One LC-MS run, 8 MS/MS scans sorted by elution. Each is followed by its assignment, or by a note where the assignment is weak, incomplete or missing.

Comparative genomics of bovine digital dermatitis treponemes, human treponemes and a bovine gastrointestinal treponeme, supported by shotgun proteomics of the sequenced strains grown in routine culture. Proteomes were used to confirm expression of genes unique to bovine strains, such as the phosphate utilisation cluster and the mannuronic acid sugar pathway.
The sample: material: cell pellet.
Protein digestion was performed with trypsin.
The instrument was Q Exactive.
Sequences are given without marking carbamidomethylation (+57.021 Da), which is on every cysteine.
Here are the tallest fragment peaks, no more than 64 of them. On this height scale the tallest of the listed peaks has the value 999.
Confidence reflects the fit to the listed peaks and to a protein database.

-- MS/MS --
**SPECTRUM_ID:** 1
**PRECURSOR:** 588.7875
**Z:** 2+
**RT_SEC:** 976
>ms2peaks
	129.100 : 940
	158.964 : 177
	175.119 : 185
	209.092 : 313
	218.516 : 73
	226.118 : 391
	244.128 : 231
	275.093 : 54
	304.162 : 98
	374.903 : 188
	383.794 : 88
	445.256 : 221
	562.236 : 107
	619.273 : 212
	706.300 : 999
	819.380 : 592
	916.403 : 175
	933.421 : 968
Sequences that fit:
1. VSGITEDWNR - 0.50
Observed mass: 1175.560 Da
Assigned peaks:
* 175.12 = y1
* 226.12 = b3-H2O
* 244.13 = b3
* 916.40 = y7-NH3

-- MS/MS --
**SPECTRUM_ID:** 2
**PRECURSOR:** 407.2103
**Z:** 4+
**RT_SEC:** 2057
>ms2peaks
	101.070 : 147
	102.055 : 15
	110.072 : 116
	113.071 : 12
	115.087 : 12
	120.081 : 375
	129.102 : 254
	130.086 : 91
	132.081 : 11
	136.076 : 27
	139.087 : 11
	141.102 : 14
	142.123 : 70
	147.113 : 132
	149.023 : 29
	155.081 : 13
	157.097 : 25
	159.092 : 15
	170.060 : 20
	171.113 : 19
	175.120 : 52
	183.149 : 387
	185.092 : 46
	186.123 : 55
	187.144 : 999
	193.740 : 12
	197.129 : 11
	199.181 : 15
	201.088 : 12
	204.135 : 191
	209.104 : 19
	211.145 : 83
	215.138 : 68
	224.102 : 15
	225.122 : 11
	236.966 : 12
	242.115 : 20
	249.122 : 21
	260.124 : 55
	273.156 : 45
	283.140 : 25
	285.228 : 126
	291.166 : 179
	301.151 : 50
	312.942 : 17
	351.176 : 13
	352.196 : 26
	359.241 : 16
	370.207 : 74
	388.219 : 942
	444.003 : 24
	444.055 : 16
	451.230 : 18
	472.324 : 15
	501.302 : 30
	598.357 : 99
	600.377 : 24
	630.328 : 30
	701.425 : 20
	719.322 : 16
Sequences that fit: no confident match
Observed mass: 1624.812 Da

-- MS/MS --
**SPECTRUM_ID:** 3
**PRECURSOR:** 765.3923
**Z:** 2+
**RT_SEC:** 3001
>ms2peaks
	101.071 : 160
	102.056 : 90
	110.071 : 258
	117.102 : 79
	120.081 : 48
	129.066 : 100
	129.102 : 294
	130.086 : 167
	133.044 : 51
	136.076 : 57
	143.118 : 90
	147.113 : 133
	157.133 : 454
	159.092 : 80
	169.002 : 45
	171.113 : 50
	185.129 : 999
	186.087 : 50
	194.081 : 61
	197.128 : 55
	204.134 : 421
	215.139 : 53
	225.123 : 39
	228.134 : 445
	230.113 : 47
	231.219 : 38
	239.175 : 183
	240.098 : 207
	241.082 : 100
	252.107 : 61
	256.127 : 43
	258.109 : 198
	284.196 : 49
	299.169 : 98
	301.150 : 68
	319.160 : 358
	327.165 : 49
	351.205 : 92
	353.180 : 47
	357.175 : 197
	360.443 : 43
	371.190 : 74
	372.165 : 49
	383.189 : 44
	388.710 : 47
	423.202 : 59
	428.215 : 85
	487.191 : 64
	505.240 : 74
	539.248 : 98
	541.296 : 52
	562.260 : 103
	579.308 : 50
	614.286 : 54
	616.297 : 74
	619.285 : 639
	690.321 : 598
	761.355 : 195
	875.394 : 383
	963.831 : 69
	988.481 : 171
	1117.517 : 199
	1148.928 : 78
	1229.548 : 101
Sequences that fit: not identified
Observed mass: 1528.770 Da

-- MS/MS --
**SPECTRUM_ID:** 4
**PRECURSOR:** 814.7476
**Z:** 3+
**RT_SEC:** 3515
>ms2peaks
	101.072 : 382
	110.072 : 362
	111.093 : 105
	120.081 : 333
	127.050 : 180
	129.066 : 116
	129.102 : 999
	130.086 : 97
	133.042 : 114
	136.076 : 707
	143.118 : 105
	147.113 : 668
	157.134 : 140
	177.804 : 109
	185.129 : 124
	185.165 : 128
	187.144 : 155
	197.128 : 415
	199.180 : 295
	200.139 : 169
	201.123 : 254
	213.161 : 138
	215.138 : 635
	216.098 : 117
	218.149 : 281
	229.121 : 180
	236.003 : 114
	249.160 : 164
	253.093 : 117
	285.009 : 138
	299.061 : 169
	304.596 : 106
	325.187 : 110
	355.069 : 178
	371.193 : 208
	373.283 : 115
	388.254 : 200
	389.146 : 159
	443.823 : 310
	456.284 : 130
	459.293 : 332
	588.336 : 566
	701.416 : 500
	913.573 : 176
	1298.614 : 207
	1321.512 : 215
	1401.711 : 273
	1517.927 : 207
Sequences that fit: not identified
Observed mass: 2441.221 Da

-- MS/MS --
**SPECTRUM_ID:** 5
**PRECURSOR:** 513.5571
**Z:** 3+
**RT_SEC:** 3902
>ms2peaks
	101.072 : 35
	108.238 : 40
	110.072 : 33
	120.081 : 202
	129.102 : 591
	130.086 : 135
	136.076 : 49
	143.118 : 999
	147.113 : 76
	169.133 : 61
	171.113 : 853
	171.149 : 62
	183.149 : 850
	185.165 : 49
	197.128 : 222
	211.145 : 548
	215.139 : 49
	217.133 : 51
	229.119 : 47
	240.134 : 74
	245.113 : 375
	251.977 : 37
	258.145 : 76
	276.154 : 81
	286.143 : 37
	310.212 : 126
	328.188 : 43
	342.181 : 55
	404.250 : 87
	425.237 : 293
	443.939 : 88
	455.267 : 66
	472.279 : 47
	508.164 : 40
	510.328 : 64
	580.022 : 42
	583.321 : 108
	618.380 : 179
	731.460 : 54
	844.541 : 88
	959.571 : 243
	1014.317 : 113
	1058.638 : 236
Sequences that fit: unknown
Observed mass: 1537.649 Da

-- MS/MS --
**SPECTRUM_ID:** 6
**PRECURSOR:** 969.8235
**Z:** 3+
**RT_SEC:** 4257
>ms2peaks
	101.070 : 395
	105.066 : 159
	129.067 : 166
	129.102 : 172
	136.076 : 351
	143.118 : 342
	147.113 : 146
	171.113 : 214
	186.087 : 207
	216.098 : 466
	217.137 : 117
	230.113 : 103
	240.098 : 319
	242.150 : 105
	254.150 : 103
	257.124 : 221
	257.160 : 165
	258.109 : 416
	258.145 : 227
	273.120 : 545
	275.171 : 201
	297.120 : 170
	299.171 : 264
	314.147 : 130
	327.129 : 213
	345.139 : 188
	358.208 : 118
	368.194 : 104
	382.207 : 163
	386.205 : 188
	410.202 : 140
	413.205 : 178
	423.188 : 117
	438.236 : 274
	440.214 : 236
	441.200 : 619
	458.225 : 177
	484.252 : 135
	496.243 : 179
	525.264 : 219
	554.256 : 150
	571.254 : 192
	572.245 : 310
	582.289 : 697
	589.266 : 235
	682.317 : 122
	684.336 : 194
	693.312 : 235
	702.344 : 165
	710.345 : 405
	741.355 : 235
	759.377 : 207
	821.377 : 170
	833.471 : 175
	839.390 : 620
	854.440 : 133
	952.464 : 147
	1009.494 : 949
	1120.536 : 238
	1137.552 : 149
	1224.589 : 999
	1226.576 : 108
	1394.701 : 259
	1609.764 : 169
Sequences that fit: unassigned
Observed mass: 2906.449 Da

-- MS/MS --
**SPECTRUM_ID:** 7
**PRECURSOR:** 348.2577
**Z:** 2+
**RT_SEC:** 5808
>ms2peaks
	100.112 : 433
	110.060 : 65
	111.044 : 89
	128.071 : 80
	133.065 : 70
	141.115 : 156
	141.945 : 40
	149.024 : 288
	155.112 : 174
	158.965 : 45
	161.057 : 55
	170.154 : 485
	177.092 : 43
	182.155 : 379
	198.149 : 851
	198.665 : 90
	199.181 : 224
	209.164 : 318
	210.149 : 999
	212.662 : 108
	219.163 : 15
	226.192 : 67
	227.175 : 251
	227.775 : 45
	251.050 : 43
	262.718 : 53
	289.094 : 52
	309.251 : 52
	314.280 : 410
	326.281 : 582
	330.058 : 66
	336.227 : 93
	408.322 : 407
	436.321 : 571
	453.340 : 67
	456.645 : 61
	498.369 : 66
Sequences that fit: no peptide assigned
Observed mass: 694.501 Da

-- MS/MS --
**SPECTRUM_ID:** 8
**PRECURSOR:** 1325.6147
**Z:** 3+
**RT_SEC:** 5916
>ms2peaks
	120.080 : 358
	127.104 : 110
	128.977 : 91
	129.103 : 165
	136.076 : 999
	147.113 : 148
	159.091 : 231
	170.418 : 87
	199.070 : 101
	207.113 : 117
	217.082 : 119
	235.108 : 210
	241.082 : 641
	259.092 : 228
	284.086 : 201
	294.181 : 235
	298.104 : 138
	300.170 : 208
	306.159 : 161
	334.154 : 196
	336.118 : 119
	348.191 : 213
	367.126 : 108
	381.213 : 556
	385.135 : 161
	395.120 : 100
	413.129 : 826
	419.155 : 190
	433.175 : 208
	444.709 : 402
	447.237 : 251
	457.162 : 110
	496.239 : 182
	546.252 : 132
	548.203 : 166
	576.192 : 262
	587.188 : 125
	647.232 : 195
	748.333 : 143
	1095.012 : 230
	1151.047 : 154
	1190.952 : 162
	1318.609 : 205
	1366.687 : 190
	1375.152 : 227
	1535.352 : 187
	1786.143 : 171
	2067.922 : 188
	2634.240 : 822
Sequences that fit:
1. EEGDYASESFLIWFINEQTEEEATLRDYIDSFK - 0.60
Observed mass: 3973.822 Da
Assigned peaks:
* 120.08 = Imm-F
* 129.10 = y1-H2O
* 136.08 = Imm-Y
* 147.11 = y1
* 159.09 = Imm-W
* 199.07 = SE-H2O internal
* 207.11 = YA-CO internal
* 217.08 = SE internal
* 235.11 = YA internal
* 241.08 = b2-H2O
* 259.09 = b2
* 294.18 = y2
* 298.10 = b3-H2O
* 300.17 = IW internal
* 306.16 = WF-CO internal
* 334.15 = WF internal
* 336.12 = GDY internal
* 348.19 = SFL internal
* 381.21 = y3
* 413.13 = b4-H2O
* 447.24 = IWF internal
* 496.24 = y4
* 576.19 = b5-H2O
* 647.23 = b6-H2O
* 1151.05 = y19++
* 2634.24 = y21